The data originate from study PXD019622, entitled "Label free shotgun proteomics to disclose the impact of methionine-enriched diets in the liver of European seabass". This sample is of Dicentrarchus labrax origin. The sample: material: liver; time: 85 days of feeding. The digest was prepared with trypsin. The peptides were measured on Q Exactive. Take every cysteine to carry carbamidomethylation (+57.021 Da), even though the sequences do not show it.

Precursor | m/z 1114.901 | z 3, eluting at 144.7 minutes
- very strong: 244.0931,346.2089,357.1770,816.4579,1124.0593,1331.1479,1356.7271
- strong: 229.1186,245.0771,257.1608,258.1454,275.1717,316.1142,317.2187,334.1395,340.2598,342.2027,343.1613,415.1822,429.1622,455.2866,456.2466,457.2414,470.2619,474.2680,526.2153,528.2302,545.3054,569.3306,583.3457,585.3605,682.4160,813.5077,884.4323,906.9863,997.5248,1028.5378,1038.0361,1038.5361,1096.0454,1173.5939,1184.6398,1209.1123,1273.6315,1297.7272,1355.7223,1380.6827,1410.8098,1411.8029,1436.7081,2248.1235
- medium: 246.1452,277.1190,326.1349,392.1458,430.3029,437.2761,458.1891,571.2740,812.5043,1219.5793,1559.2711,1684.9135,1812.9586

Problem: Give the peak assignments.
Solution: 275.1717 y2 +QK, 346.2089 y3 +A, 474.2680 y4 +Q, 545.3054 y5 +A, 816.4579 y8 +SAL, 1028.5378 y10 +PD, 1184.6398 y11 +R, 1297.7272 y12 +L, 1410.8098 y13 +L, 1812.9586 y16 +ECI, 906.9863 y16(2+), 1038.0361 y18(2+) +FD, 1124.0593 y20(2+) +GD, 1173.5939 y21(2+) +V, 1209.1123 y22(2+) +A, 1273.6315 y23(2+) +E, 1331.1479 y24(2+) +D, 1380.6827 y25(2+) +V, 340.2598 b3 +ILL, 455.2866 b4 +D, 583.3457 b5 +Q, 682.4160 b6 +V, 997.5248 b9 +DEA, 257.1608 y2-H2O, 258.1454 y2-NH3, 457.2414 y4-NH3, 437.2761 b4-H2O, 229.1186 int LD, 244.0931 int DQ, 245.0771 int DE, 316.1142 int DEA, 342.2027 int LLD, 343.1613 int DQV, 357.1770 int LDQ, 392.1458 int FDE, 415.1822 int VDEA, 456.2466 int LDQV, 458.1891 int DQVD, 470.2619 int LLDQ, 1038.5361 y18(2+) 13C, 1411.8029 y13 13C

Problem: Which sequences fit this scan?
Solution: ILLDQVDEAVGDFDECILLRPDSALAQAQK (0.99)

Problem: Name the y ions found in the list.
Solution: y2, y3, y4, y5, y8, y10, y11, y12, y13, y16, y18, y20, y21, y22, y23, y24 and y25.

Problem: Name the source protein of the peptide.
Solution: Mitochondrial import receptor subunit TOM70 (A0A8C4GQS6), residues 381 to 410; the same sequence is also encoded elsewhere (other genes: 2).

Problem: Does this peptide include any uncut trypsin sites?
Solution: Zero.